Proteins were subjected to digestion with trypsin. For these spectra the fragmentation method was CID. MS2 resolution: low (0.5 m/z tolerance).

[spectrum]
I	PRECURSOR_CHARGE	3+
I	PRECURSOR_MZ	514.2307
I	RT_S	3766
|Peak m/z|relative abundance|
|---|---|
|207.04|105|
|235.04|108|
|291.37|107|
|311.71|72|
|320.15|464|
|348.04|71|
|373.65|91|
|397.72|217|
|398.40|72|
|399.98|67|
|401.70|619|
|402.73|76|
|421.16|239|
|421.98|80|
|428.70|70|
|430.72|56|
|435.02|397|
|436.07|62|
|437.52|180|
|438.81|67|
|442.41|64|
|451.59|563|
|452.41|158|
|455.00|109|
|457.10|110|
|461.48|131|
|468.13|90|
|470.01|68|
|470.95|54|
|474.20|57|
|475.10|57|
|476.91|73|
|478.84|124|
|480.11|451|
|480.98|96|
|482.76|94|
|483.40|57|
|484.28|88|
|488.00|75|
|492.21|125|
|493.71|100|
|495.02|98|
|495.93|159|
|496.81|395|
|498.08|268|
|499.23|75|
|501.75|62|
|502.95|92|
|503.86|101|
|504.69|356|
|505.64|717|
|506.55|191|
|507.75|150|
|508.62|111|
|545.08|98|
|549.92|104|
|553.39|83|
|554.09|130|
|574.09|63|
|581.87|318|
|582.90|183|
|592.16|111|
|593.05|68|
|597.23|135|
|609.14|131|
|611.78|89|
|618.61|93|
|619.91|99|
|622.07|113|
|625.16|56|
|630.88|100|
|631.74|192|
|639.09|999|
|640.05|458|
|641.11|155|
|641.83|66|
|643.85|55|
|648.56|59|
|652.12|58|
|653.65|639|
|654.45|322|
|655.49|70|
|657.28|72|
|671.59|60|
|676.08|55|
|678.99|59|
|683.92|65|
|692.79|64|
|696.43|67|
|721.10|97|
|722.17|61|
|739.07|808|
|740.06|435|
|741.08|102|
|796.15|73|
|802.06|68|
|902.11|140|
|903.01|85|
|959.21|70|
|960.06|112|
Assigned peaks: 639.09: y(5), 739.07: b(6), 653.65: y(10)++, 401.70: y(6)++, 451.59: b(7)++, 320.15: a(3) or y(5)++, 640.05: y(5) iso1, 480.11: b(8)++, 740.06: b(6) iso1, 435.02: y(3), 581.87: y(4), 902.11: b(7), 597.23: y(9)++, 622.07: y(5)-NH3, 592.16: b(5), 235.04: b(2), 903.01: b(7) iso1, 476.91: b(4), 348.04: b(3), 959.21: b(8), 802.06: y(6), 574.09: b(5)-H2O, 436.07: y(3) iso1
Matches:
  AYLEDFYGFC[+57.0215]QK - 0.99
Modified residues: carbamidomethylation on C10 | Chemical formula: C72H97N15O21S | Explained intensity: 45% | Bond coverage: 8 of 11 | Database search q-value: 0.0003 | Order not fixed by the main ion series: A1-Y2, C10-K12